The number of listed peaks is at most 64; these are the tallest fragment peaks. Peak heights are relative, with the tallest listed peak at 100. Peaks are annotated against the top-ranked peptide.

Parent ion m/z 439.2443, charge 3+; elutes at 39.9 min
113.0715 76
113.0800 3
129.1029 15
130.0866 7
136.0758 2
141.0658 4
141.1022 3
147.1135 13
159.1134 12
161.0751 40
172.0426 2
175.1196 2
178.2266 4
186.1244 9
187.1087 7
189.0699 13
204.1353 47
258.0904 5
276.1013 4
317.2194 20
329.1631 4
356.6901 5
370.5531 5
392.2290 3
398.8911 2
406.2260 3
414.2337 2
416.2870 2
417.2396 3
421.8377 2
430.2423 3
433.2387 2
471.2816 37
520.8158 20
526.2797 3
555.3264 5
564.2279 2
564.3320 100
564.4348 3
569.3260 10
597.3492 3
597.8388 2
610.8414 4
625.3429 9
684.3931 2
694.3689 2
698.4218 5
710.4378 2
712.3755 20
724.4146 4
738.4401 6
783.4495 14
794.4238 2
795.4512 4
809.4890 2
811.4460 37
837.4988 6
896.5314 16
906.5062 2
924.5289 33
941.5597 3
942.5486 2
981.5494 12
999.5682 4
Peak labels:
147.1135,y1 +K
204.1353,y2 +G
317.2194,y3 +I
159.1134,y3 2+
416.2870,y4 +V
698.4218,y7 +PNA
941.5597,y9 +SR
471.2816,y9 2+
520.8158,y10 2+ +V
564.3320,y11 2+ +S
189.0699,b2 +GM
276.1013,b3 +S
129.1029,y1-H2O
130.0866,y1-NH3
186.1244,y2-H2O
187.1087,y2-NH3
837.4988,y8-NH3
924.5289,y9-NH3
555.3264,y11-H2O 2+
258.0904,b3-H2O
161.0751,a2
433.2387,prec-H2O 3+
430.2423,internal SVSR
Possible sequences:
1) GMSVSRPNAVIGK [99%]
Modifications: none
Chemical formula: C55H98N18O17S
Calculated monoisotopic mass: 1314.7078 Da
Intensity explained: 58%
Cleavages seen: 8 of 12
Stretches of unproven order: G1-M2, S5-R6, P7-A9

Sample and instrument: The proteins had been digested by trypsin. These are HCD spectra acquired on Orbitrap Fusion Lumos.